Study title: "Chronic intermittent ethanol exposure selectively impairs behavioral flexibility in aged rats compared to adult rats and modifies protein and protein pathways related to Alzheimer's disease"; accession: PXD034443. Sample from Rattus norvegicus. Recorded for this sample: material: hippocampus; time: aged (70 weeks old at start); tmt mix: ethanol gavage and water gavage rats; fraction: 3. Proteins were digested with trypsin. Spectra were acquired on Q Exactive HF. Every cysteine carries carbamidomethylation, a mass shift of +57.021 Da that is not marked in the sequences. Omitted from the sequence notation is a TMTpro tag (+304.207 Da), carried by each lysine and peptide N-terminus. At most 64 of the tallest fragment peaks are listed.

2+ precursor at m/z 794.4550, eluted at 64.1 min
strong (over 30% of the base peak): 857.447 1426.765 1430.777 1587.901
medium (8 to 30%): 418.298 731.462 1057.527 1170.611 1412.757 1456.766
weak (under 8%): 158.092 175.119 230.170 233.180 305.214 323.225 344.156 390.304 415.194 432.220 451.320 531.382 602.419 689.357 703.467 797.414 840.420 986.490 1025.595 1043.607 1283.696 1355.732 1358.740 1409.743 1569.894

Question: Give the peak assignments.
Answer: 175.119 = y1 | 432.220 = y4 | 689.357 = y7 | 857.447 = y9 | 986.490 = y10 | 1057.527 = y11 | 1170.611 = y12 | 418.298 = b1 | 531.382 = b2 | 602.419 = b3 | 731.462 = b4 | 1043.607 = b8 | 158.092 = y1-NH3 | 344.156 = y3-NH3 | 415.194 = y4-NH3 | 840.420 = y9-NH3 | 1025.595 = b8-H2O | 390.304 = a1 | 703.467 = a4 | 1587.901 = parent | 305.214 = cleaved tag

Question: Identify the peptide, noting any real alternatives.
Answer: LLAEPAGSLAGER - 99%

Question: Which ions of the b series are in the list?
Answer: b1, b2, b3, b4 and b8.